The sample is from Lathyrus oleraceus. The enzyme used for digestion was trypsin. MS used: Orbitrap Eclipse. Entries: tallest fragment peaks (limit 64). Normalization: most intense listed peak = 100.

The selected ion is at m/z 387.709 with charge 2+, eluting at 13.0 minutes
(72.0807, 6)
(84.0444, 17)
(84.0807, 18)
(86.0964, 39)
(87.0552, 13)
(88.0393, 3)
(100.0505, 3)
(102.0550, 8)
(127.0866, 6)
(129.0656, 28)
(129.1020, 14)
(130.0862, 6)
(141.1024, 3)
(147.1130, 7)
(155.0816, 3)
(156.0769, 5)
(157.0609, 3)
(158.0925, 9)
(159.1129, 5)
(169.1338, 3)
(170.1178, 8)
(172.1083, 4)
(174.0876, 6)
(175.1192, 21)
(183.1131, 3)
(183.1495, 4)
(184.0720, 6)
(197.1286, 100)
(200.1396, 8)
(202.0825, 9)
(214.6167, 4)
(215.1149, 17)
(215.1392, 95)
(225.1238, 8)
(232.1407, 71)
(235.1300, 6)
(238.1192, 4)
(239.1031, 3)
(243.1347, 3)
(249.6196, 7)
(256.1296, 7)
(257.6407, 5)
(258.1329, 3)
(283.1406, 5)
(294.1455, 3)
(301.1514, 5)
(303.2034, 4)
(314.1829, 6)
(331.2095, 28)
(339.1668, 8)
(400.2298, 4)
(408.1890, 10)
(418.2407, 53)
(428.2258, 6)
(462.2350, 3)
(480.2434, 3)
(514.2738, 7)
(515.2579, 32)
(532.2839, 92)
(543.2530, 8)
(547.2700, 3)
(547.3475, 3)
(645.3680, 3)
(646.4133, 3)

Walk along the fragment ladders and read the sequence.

Precursor m/z 387.709 at 2+ works out to 773.403 Da neutral mass.

y series | from C-terminus | start H2O + H+ (19.018):
y1 175.1192: +156.1014 = R
y2 232.1407: +57.0215 = G
y3 331.2095: +99.0688 = V
y4 418.2407: +87.0312 = S
y5 532.2839: +114.0432 = N
y6 645.3680: +113.0841 = L/I
From the end of the y ladder to the whole peptide (MH+): 129.04 = E

Assigned peptide EINSVGR, theoretical mass 773.403 Da. Telling L from I takes more than these masses.

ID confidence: 99%
Peak labels: Imm-V = 72.0807; Imm-E-H2O = 84.0444; Imm-L/I = 86.0964; Imm-N = 87.0552; a1 = 102.0550; y1-NH3 = 158.0925; internal NS-CO = 174.0876; y1 = 175.1192; internal NS-H2O = 184.0720; internal NS = 202.0825; y2-NH3 = 215.1149; a2 = 215.1392; b2-H2O = 225.1238; y2 = 232.1407; b2 = 243.1347; y5-H2O^2 = 257.6407; y5-NH3^2 = 258.1329; internal NSV-H2O = 283.1406; internal NSV = 301.1514; y3-NH3 = 314.1829; y3 = 331.2095; b3-H2O = 339.1668; y4-H2O = 400.2298; y4 = 418.2407; y5-H2O = 514.2738; y5-NH3 = 515.2579; y5 = 532.2839; y6 = 645.3680